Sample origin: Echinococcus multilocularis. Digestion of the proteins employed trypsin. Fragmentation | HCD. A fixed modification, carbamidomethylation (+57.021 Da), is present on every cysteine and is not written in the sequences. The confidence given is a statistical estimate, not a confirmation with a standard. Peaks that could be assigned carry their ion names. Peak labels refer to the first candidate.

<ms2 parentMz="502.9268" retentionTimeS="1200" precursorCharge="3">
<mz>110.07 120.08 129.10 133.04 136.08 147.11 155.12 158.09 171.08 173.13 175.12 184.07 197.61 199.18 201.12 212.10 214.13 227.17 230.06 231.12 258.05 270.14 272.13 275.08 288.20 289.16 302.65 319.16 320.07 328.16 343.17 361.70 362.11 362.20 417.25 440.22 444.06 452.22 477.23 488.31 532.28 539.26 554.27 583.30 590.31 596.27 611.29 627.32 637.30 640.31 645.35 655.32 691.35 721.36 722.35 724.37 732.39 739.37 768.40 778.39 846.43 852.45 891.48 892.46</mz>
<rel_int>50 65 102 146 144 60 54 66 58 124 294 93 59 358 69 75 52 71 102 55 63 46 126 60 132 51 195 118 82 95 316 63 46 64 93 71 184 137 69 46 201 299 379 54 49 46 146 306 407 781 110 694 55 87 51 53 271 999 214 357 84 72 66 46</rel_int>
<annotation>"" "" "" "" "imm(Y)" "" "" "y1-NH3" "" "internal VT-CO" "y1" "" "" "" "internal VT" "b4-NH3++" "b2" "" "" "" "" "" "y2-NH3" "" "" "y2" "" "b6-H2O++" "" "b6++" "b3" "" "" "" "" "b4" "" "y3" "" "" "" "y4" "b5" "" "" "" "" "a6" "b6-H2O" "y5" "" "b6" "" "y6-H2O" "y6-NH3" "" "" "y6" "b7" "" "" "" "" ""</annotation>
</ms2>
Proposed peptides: {"RGEPNTIVTSYNR": "99%"}
Modifications: none; Explained intensity: 60%; Cleavages seen: 11 of 12; Source protein: Aconitate hydratase, mitochondrial (EmuJ_000158800, A0A087VZY6); Organism: Echinococcus multilocularis; Measured neutral mass: 1505.759 Da
Probable co-eluting peptide: ILSTLDQSK, charge 2, m/z 502.78; its peaks: y1 147.11, b2 227.17, y4 477.23, y5 590.31, y7 778.39, y8 891.48